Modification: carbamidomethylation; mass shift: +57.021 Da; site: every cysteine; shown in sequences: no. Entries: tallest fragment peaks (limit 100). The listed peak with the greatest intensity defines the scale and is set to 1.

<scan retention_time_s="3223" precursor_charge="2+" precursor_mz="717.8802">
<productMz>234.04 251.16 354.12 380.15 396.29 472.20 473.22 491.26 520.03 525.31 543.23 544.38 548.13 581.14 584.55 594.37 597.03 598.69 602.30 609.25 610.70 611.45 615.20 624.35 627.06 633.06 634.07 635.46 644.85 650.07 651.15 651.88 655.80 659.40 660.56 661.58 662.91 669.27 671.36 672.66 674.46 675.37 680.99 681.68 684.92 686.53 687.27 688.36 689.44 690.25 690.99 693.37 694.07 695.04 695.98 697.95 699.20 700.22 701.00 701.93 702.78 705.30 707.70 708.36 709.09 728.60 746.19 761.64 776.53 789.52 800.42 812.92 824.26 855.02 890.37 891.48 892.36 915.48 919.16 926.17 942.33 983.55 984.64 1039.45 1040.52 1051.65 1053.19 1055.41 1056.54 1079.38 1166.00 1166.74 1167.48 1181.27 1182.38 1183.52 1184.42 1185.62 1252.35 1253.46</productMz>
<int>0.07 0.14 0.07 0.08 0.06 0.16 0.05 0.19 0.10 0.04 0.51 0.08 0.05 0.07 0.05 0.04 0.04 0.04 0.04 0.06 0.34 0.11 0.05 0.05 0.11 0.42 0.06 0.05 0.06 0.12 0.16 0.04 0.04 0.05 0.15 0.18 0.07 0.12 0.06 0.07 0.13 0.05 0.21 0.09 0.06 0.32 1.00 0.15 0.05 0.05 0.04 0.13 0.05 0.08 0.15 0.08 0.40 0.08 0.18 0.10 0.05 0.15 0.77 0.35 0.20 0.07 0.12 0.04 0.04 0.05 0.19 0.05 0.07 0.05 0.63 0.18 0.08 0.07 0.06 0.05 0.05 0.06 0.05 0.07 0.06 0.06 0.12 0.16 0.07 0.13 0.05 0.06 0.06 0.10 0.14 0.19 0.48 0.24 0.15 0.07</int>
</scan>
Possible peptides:
  IHEACMLALGSVK(+6.02) (confidence 99%)
Modified residues: a heavy SILAC label on K13 | Formula: C55[13C]6H105N17O18S2 | Calculated mass: 1433.7466 Da | Precursor error: -0.5 ppm | Intensity explained: 15% | Bond coverage: 7 of 12 | Protein: Importin-9 (Ipo9, Q91YE6) | Location: 446-458 | Organism: Mus musculus | Neutral mass: 1433.746 Da | Order taken from the database: I1-H2, A4-C5, L7-A8, G10-S11, V12-K13
Ions assigned: 1184.42 -> y11 | 709.09 -> precursor-H2O++ | 491.26 -> y5-H2O | 1183.52 -> b11 | 1055.41 -> y10 | 251.16 -> b2 | 693.37 -> y7 | 380.15 -> b3 | 1056.54 -> y10 13C | 1039.45 -> b9 | 824.26 -> y8 | 396.29 -> y4 | 1167.48 -> y11-NH3 | 926.17 -> b8

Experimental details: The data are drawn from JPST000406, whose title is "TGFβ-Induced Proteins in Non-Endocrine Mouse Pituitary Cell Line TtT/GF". The sample under study is from Mus musculus. Experimental condition: strain: TtT/GF; material: cultured cells; silac mix: vehicle (light) and TGFβ (heavy); fraction: fraction 15. The digestion used trypsin. The measurements were made on LTQ Orbitrap. Fragment tolerance: 0.5 m/z.